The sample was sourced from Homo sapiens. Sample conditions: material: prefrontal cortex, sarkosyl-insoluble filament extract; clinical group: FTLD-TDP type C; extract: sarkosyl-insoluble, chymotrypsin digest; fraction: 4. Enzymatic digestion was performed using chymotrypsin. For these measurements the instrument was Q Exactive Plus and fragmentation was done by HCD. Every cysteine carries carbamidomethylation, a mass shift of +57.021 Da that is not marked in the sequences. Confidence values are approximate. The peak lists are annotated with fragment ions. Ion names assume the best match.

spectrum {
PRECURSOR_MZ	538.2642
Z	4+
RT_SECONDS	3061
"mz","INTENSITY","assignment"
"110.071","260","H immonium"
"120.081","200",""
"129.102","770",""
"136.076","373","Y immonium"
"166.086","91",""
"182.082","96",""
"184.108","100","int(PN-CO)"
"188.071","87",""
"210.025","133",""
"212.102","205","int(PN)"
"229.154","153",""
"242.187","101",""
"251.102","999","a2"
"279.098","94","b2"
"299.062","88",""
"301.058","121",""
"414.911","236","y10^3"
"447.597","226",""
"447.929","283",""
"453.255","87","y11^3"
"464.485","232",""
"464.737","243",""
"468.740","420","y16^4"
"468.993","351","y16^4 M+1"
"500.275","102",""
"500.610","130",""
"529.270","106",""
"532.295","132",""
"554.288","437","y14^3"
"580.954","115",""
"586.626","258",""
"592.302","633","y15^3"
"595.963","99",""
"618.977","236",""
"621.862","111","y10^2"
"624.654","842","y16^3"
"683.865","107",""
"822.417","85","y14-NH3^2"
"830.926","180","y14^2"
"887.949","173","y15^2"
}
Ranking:
  DYPNSSEDYIHRIGRTAR, high
Calculated mass: 2149.0301 Da
Bonds covered: 5 of 17
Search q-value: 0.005
Neutral mass: 2149.028 Da